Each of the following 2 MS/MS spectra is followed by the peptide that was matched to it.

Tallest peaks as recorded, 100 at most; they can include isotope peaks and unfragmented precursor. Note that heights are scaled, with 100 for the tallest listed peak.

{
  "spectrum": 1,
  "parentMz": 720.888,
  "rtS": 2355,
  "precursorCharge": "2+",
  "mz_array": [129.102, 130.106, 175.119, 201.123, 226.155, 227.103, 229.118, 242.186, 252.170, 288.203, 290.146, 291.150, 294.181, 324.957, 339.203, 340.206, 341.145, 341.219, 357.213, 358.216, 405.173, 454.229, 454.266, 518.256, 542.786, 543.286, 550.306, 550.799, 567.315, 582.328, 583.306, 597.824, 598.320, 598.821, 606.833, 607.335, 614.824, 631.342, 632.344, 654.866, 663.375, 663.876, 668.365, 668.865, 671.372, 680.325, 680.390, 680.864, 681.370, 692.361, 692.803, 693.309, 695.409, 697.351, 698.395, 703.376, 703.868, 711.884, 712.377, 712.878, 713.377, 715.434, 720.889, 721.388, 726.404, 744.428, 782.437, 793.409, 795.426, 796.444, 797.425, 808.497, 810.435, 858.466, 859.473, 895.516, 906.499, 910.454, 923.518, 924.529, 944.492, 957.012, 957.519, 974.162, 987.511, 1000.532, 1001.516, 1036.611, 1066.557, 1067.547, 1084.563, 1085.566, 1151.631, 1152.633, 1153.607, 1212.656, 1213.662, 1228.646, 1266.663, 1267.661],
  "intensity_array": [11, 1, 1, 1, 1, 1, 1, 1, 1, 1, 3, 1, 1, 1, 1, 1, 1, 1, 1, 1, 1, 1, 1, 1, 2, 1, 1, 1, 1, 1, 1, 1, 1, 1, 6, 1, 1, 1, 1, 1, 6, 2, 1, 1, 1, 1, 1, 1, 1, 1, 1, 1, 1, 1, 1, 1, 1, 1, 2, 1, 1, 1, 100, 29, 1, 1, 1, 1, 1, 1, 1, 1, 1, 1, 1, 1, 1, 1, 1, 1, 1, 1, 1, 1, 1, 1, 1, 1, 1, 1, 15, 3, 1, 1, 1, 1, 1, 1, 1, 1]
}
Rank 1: DLKPENILLDDR (prob. 0.99)
Theoretical neutral mass: 1439.7620 Da
Ion assignments: 720.889 [p(2+)], 721.388 [p(2+) 13C], 1084.563 [y9], 663.375 [y11(2+)], 606.833 [y10(2+)], 1085.566 [y9 13C], 290.146 [y2], 712.377 [p-NH3(2+)], 663.876 [y11(2+) 13C], 542.786 [y9(2+)], 607.335 [y10(2+) 13C], 1151.631 [b10], 357.213 [b3], 711.884 [p-H2O(2+)], 175.119 [y1], 631.342 [y5], 712.878 [p-NH3(2+) 13C], 339.203 [b3-H2O], 201.123 [a2], 242.186 [internal LK], 858.466 [y7], 229.118 [b2], 1266.663 [b11], 518.256 [y4], 1152.633 [b10 13C], 405.173 [y3], 810.435 [b7], 923.518 [b8], 543.286 [y9(2+) 13C], 987.511 [y8], 744.428 [y6], 1036.611 [b9], 583.306 [b5], 598.320 [y10-NH3(2+)], 1212.656 [y10], 597.824 [y10-H2O(2+)], 454.266 [b4], 1267.661 [b11 13C], 454.229 [internal PENI], 291.150 [y2 13C], 697.351 [b6], 680.325 [b6-NH3], 859.473 [y7 13C], 632.344 [y5 13C], 227.103 [internal PE], 1066.557 [y9-H2O], 713.377 [p-NH3(2+) 13C2], 341.145 [internal PEN], 567.315 [b10-H2O(2+)], 358.216 [b3 13C], 341.219 [internal NIL], 924.529 [b8 13C], 793.409 [b7-NH3], 654.866 [y11-NH3(2+)], 906.499 [b8-NH3], 782.437 [a7], 1213.662 [y10 13C], 226.155 [internal KP], 340.206 [b3-H2O 13C], 598.821 [y10-NH3(2+) 13C]

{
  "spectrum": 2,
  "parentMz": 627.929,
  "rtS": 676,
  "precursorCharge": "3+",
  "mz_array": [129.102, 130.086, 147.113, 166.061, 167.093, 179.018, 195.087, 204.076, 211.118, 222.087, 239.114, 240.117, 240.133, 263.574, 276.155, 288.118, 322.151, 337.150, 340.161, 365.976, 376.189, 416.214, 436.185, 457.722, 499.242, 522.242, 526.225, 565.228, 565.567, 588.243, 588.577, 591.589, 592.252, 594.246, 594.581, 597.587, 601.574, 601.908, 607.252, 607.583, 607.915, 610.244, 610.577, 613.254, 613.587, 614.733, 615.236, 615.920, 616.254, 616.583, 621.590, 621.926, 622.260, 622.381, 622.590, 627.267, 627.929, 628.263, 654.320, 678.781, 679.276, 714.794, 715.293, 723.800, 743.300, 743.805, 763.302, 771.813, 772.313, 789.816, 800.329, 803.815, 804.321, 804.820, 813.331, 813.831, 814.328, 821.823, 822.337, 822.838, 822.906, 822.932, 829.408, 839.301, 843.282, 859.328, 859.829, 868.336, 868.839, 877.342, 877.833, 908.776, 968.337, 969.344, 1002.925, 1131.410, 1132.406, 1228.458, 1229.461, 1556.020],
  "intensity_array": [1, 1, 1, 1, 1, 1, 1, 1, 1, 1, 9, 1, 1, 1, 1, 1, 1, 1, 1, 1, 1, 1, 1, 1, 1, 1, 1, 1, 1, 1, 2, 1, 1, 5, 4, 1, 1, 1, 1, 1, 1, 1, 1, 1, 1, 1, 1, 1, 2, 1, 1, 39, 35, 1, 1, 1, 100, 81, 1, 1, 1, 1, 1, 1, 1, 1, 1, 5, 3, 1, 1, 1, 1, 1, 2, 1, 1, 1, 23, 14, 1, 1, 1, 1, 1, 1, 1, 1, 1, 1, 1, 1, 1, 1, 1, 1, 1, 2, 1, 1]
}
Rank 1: THTGEKPYEC(cam)NEC(cam)EK (prob. 0.99)
Theoretical neutral mass: 1880.7669 Da
Ion assignments: 627.929 [p(3+)], 628.263 [p(3+) 13C], 621.926 [p-H2O(3+)], 622.260 [p-H2O(3+) 13C], 822.337 [y13(2+)], 822.838 [y13(2+) 13C], 239.114 [b2], 771.813 [y12(2+)], 594.246 [y14(3+)], 594.581 [y14(3+) 13C], 772.313 [y12(2+) 13C], 813.331 [y13-H2O(2+)], 1228.458 [y9], 340.161 [b3], 614.733 [y9(2+)], 813.831 [y13-H2O(2+) 13C], 678.781 [y10(2+)], 615.236 [y9(2+) 13C], 129.102 [y1-H2O], 968.337 [y7], 868.839 [b14(2+) 13C], 839.301 [y6], 211.118 [a2], 1229.461 [y9 13C], 622.590 [p-H2O(3+) 13C2], 565.228 [y4], 868.336 [b14(2+)], 723.800 [b12(2+)], 436.185 [y3], 457.722 [b8(2+)], 522.242 [b9(2+)], 240.117 [b2 13C], 654.320 [b6], 147.113 [y1], 1131.410 [y8], 859.328 [b14-H2O(2+)], 322.151 [b3-H2O], 803.815 [b13(2+)], 714.794 [b12-H2O(2+)], 859.829 [b14-H2O(2+) 13C], 416.214 [internal TGEK], 526.225 [b5], 288.118 [internal TGE], 743.300 [y11(2+)], 130.086 [y1-NH3], 1132.406 [y8 13C], 969.344 [y7 13C], 804.820 [b13(2+) 13C2], 763.302 [y12-NH3(2+)], 814.328 [y13-H2O(2+) 13C2], 804.321 [b13(2+) 13C], 715.293 [b12-H2O(2+) 13C], 376.189 [b7(2+)], 276.155 [y2], 743.805 [y11(2+) 13C]

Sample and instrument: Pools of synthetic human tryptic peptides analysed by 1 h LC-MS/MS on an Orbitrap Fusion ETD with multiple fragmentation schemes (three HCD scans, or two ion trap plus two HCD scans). Sample details: run type: standard. Precursors were fragmented using HCD. Origin: chemical peptide synthesis.